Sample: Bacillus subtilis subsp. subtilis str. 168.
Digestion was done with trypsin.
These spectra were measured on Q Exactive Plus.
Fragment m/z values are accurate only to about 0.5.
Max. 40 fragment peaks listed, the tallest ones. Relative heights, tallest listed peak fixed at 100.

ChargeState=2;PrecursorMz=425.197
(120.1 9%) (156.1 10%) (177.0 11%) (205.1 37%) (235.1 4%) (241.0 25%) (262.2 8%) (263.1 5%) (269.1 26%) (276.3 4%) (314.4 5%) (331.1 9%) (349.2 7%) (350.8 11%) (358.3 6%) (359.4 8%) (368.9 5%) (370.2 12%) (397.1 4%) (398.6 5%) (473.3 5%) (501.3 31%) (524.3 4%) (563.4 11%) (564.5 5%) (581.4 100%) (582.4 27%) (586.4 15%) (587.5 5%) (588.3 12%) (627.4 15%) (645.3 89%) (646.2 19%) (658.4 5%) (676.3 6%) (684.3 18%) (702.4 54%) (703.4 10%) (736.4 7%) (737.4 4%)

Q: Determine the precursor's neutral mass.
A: 848.379 Da = 2 × (m/z − 1.00728).

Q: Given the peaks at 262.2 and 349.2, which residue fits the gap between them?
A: The difference is 87.0, which corresponds to serine (S), residue mass 87.0.

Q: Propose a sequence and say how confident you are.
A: FGGSMTLH
Reliability: good

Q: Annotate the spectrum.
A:
y1	156.1
y2	269.1
y3	370.2
y4	501.3
y5	588.3
y6	645.3
y7	702.4
b2	205.1
b3	262.2
b4	349.2
b6	581.4
y6-H2O	627.4
y7-H2O	684.3
b4-H2O	331.1
b7-H2O	676.3
a2	177.0
b6 isotope	582.4
y6 isotope	646.2
y7 isotope	703.4